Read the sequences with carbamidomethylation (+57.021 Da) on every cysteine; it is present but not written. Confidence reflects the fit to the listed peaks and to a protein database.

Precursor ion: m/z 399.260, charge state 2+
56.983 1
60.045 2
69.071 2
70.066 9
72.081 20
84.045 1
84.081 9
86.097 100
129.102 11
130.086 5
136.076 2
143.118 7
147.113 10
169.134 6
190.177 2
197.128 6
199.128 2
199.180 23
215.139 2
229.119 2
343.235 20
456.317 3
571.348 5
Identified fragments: 70.066 immonium P, 72.081 immonium V, 84.081 immonium K-NH3, 86.097 immonium L/I, 129.102 y1-H2O, 130.086 y1-NH3, 147.113 y1, 169.134 int. PV-CO, 197.128 int. PV, 199.180 a2, 229.119 int. ID, 343.235 y3, 456.317 y4, 571.348 y5
Suggested sequence: LIDLPVK [99%]
Mods: none
Matched intensity: 92%
Backbone bonds with an ion: 4 of 6
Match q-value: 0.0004
Measured neutral mass: 796.505 Da
Order not fixed by the main ion series: P5-V6

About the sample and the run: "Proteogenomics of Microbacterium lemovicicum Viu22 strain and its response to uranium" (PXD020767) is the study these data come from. This one is from Microbacterium sp. LEw-1055. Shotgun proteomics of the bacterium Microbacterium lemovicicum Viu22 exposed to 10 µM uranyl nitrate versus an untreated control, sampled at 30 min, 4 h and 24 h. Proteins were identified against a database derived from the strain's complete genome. Conditions of this sample: strain: Viu22. Peptides were produced with trypsin as the protease. The measurements were made on Q Exactive HF.